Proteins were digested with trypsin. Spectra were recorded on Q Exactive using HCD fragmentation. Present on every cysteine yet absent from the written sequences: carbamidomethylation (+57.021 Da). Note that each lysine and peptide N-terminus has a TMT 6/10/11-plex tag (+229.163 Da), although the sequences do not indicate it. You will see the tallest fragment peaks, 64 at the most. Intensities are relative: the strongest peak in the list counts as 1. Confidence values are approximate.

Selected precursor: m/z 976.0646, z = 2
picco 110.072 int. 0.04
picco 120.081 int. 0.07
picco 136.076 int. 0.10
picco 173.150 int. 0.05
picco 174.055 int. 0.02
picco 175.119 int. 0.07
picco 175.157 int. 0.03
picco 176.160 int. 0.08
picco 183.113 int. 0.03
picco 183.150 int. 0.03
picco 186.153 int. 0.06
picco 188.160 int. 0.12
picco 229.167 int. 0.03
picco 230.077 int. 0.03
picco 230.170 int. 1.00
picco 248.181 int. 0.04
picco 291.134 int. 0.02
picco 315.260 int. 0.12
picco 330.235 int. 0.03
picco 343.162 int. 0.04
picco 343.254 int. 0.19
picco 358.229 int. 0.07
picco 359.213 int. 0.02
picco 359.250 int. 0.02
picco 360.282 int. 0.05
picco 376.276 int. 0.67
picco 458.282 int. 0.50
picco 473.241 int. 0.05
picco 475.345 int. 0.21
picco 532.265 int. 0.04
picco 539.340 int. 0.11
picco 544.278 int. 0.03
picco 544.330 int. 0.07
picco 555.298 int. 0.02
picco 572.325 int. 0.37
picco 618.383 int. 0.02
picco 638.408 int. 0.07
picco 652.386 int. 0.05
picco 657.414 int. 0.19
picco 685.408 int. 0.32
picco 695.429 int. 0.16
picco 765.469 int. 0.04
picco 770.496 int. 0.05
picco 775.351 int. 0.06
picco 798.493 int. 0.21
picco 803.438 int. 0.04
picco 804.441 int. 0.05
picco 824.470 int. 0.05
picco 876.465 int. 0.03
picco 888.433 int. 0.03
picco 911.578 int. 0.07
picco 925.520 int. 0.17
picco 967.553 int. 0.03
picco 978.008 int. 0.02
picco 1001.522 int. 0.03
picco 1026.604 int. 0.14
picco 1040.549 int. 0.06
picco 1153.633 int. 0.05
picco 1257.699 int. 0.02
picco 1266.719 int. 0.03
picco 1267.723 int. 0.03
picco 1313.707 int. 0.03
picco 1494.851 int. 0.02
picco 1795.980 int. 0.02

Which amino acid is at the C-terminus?
K, that is, lysine.

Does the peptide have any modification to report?
No, there is none to report.

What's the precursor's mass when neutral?
Using (m/z − 1.00728) × 2, the mass is 1950.115 Da.

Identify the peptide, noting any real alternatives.
LDNLLLDTEGYVK, probability 99%

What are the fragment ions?
intact tag = 230.170 | y1 = 376.276 | b2 = 458.282 | b3 = 572.325 | b4 = 685.408 | y2 = 475.345 | b5 = 798.493 | a4 = 657.414 | b1 = 343.254 | y6 = 925.520 | y4 = 695.429 | b7 = 1026.604 | a1 = 315.260 | imm(Y) = 136.076 | y3 = 638.408 | a3 = 544.330 | b6 = 911.578 | y7 = 1040.549 | a5 = 770.496 | y5 = 824.470 | y8 = 1153.633 | int DNL = 343.162 | b10 = 1313.707 | y9+i = 1267.723 | y9 = 1266.719 | int DN = 230.077 | p-NH3²⁺ = 967.553 | y1-NH3 = 359.250 | b3-NH3 = 555.298

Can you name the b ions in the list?
b1, b2, b3, b4, b5, b6, b7 and b10.

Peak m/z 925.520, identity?
It is y6 at m/z 925.520: the last 6 residues (TEGYVK), charge 1+.

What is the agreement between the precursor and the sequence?
The calculated value is m/z 976.0612, and the resulting error is +3.4 ppm.